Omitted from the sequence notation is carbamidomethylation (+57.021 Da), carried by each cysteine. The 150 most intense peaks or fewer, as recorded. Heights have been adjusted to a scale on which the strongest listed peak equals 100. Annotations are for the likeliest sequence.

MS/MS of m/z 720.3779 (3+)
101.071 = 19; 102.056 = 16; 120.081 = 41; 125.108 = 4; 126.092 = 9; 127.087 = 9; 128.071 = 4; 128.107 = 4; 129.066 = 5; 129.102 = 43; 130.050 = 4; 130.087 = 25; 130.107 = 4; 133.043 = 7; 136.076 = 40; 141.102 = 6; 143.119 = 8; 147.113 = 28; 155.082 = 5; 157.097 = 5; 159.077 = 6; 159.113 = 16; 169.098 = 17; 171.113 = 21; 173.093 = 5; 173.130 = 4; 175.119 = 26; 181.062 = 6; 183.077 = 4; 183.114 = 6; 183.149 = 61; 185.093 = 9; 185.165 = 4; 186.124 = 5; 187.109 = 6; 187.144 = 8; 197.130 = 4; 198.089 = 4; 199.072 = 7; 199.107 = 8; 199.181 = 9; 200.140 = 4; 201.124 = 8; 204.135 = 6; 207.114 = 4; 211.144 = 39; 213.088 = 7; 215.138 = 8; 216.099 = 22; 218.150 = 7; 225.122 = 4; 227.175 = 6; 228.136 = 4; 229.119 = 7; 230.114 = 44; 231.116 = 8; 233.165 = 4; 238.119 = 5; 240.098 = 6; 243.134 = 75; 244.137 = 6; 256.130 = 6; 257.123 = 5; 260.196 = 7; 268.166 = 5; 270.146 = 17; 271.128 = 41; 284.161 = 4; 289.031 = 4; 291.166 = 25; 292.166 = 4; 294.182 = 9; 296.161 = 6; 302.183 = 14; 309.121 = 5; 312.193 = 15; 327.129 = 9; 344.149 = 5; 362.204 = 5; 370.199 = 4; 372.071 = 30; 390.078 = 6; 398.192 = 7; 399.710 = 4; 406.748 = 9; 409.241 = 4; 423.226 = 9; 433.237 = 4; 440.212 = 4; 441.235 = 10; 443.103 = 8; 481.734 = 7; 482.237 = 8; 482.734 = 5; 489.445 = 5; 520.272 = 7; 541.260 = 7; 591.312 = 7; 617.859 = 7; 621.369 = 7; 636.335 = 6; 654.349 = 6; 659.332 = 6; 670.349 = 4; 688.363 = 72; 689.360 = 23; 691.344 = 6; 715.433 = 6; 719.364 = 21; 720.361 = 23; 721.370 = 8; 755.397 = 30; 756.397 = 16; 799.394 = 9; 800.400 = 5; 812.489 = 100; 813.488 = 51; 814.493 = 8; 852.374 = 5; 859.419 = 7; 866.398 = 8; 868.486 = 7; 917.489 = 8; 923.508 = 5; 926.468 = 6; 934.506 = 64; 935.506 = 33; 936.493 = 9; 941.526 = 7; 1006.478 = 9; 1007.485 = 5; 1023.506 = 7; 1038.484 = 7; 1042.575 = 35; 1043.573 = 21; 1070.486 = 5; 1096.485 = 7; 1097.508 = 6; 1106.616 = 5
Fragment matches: 688.363 is y8; 230.114 is internal-ASA; 129.102 is y1-H2O; 755.397 is b8-H2O; 147.113 is y1; 291.166 is y3; 130.087 is y1-NH3; 689.360 is y8 M+1; 216.099 is internal-ASG; 171.113 is a2; 101.071 is immonium Q; 270.146 is b3; 102.056 is immonium E; 756.397 is b8-H2O M+1; 799.394 is y9-NH3; 936.493 is y19-H2O 2+; 199.107 is b2; 231.116 is internal-ASA M+1; 591.312 is y7; 520.272 is y6; 868.486 is b9-H2O; 541.260 is b6-H2O; 256.130 is internal-PAS; 296.161 is y7 2+; 204.135 is y2; 926.468 is y10-H2O; 654.349 is b7-H2O; 187.109 is y2-NH3; 362.204 is y4; 238.119 is internal-PAS-H2O; 800.400 is y9-NH3 M+1; 186.124 is y2-H2O; 173.093 is y4-NH3 2+; 670.349 is y8-H2O; 198.089 is internal-ASG-H2O; 433.237 is y5; 440.212 is b5-H2O; 399.710 is y9-H2O 2+; 130.107 is y1-H2O M+1
First choice: TPASTTITILESQQPASAASGK
Confidence: fairly high
Modifications: none
Mass error: +0.1 ppm
Matched intensity: 30%
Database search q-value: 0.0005
From protein: FAD dependent oxidoreductase domain-containing protein (PHATRDRAFT_44549, B7FUG9)
Protein positions: 60-81
Taxon: Phaeodactylum tricornutum
Measured neutral mass: 2158.112 Da
Stretches of unproven order: T1-P2, S4-Q14

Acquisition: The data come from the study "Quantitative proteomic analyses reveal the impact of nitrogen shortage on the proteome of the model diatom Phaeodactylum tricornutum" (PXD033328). Sampled organism(s): Phaeodactylum tricornutum. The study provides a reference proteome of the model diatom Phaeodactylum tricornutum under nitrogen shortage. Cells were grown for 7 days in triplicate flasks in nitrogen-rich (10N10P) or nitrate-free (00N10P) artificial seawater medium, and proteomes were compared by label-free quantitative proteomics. The sample: strain: Pt1 CCMP2561; material: cells; time: 7 days. The proteins had been digested by trypsin. Instrument and fragmentation method: Q Exactive HF, HCD.